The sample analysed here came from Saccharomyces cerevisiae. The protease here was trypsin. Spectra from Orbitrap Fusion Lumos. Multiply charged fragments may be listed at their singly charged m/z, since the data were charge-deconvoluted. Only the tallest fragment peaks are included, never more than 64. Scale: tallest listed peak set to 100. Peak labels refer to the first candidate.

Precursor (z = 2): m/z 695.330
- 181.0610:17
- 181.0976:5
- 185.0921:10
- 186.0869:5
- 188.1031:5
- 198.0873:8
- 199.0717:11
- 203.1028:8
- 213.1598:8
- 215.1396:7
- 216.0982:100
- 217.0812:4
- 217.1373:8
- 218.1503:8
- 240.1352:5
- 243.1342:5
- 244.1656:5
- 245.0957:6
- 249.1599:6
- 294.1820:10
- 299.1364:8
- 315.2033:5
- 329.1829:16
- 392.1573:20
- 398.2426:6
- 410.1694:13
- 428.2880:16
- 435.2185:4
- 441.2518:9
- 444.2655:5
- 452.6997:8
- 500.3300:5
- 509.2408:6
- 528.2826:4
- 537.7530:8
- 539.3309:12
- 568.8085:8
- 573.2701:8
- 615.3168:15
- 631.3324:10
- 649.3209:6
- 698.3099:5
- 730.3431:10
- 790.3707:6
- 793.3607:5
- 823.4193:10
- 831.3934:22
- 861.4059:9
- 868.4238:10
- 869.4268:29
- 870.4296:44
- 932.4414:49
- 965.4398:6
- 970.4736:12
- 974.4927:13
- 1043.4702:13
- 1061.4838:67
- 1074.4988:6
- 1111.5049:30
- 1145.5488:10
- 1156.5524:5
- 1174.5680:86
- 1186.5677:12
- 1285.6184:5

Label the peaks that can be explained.
294.1820  y2 +FK
441.2518  y3 +F
528.2826  y4 +S
615.3168  y5 +S
730.3431  y6 +D
831.3934  y7 +T
932.4414  y8 +T
1061.4838  y9 +E
1174.5680  y10 +I
216.0982  b2 +SQ
329.1829  b3 +I
1043.4702  y9-H2O
1156.5524  y10-H2O
198.0873  b2-H2O
199.0717  b2-NH3
188.1031  a2
185.0921  int(TT-H2O)
203.1028  int(TT)
215.1396  int(IE-CO)
217.0812  int(TD)
243.1342  int(IE)

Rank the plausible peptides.
SQIETTDSSFFK
P(correct): 99%